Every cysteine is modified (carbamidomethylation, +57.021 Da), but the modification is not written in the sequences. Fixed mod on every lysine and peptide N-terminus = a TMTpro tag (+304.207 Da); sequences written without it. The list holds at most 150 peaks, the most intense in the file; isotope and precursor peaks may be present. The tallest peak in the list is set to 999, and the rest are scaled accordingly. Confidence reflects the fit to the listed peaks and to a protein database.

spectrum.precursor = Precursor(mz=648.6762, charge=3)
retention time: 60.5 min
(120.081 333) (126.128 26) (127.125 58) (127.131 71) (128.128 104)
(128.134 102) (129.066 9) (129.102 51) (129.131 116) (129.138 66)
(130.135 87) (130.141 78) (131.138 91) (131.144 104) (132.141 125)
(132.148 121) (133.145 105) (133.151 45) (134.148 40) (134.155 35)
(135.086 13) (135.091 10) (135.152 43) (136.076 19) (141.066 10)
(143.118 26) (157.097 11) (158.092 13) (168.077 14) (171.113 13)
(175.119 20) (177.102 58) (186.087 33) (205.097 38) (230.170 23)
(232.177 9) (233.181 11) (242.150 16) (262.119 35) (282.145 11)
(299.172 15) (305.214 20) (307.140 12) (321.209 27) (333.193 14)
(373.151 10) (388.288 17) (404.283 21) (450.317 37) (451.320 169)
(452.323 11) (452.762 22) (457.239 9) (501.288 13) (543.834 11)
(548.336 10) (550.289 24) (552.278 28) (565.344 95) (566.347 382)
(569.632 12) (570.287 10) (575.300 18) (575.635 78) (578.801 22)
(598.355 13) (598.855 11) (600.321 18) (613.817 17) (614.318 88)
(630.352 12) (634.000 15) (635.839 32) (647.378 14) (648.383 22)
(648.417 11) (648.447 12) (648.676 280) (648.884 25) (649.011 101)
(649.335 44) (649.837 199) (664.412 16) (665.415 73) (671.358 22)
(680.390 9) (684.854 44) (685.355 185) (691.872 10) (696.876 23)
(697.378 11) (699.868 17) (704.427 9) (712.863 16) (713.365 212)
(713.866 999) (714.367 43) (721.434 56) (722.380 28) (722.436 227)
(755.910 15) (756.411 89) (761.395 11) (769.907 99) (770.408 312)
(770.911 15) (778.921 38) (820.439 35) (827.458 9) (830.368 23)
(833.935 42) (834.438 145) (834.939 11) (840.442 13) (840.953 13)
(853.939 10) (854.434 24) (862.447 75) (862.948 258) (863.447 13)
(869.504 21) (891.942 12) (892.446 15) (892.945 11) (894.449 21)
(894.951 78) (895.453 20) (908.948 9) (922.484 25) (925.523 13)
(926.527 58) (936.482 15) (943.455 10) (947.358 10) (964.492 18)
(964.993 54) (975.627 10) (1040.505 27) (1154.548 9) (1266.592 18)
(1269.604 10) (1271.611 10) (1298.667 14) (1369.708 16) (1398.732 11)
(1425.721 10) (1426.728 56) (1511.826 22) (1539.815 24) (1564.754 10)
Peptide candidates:
  RDTINPLYDETFR: 90%
Modified residues: only the fixed ones
Calculated mass: 1943.0073 Da
Precursor mass error: -0.3 ppm
Matched intensity: 30%
Cleavages seen: 7 of 12
Species: Mus musculus
Observed mass: 1943.007 Da
Labelled peaks: F immonium = 120.081, tag reporter = 126.128, tag reporter = 127.125, tag reporter = 127.131, tag reporter = 128.128, tag reporter = 128.134, tag reporter = 129.131, tag reporter = 129.138, tag reporter = 130.135, tag reporter = 130.141, tag reporter = 131.138, tag reporter = 131.144, tag reporter = 132.141, tag reporter = 132.148, tag reporter = 133.145, tag reporter = 133.151, tag reporter = 134.148, tag reporter = 134.155, tag reporter = 135.152, Y immonium = 136.076, y1-NH3 = 158.092, y1 = 175.119, intact tag = 305.214, b5²⁺ = 452.762, b6²⁺ = 501.288, y4 = 552.278, b8-H2O²⁺ = 630.352, prec³⁺ = 648.676, prec³⁺ 13C = 649.011, b9²⁺ = 696.876, b9²⁺ 13C = 697.378, b10²⁺ = 761.395, y6 = 830.368, y7 = 943.455, y8 = 1040.505, y9 = 1154.548

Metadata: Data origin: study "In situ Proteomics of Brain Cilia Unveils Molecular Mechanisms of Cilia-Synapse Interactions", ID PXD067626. Species of origin: Mus musculus. Recorded for this sample: extract: streptavidin-enriched biotinylated proteins; fraction: fraction 4. Enzyme: trypsin. Method used for fragmentation: HCD.